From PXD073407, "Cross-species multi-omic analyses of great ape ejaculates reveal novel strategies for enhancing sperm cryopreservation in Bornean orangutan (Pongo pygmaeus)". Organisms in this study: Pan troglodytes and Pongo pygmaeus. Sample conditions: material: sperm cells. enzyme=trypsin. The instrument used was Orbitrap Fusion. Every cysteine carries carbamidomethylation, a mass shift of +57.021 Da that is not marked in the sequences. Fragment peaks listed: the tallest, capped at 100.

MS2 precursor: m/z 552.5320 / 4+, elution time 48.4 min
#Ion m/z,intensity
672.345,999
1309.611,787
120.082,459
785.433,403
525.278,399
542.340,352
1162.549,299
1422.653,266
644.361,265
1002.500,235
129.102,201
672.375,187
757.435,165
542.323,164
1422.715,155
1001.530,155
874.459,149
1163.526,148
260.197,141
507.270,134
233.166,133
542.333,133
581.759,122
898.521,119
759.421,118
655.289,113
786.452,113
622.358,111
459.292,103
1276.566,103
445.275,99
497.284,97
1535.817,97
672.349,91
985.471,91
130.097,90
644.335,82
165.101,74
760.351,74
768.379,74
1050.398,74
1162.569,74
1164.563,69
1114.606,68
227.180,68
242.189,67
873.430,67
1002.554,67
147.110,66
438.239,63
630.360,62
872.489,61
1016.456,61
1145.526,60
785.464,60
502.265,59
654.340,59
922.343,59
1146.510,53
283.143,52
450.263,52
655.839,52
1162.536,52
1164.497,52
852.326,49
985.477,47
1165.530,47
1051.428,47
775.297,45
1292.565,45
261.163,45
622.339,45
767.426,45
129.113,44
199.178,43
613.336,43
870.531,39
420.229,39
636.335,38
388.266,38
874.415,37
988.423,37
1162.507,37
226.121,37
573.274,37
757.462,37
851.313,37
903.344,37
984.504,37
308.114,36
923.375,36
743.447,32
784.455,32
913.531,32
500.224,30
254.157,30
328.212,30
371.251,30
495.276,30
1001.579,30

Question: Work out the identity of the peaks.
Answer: 120.082 -> imm F | 129.102 -> y1-H2O+ | 129.113 -> a1+ | 147.110 -> y1+ | 254.157 -> b2+ | 260.197 -> y2+ | 420.229 -> b4-H2O+ | 438.239 -> b4+ | 459.292 -> y4+ | 497.284 -> a5+ | 500.224 -> int(HYAQ) | 507.270 -> b5-H2O+ | 525.278 -> b5+ | 581.759 -> y9++ | 622.358 -> y5+ | 654.340 -> b6-H2O+ | 672.345 -> b6+ | 757.435 -> a7+ | 759.421 -> y6+ | 767.426 -> b7-H2O+ | 768.379 -> y12++ | 785.433 -> b7+ | 898.521 -> b8+ | 984.504 -> y8-H2O+ | 985.471 -> y8-NH3+ | 1002.500 -> y8+ | 1145.526 -> y9-NH3+ | 1162.536 -> y9+ | 1292.565 -> y10-NH3+ | 1309.611 -> y10+

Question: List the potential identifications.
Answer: RPPSSFLLFCQDHYAQLK
Assignment confidence: 99%
Other possibilities: n/a

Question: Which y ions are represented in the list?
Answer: y1, y2, y4, y5, y6, y8, y9, y10 and y12.

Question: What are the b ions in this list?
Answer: b2, b4, b5, b6, b7 and b8.

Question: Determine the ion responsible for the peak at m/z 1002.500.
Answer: mz=1002.500; ion=y8+; description=the last 8 residues (QDHYAQLK), charge 1+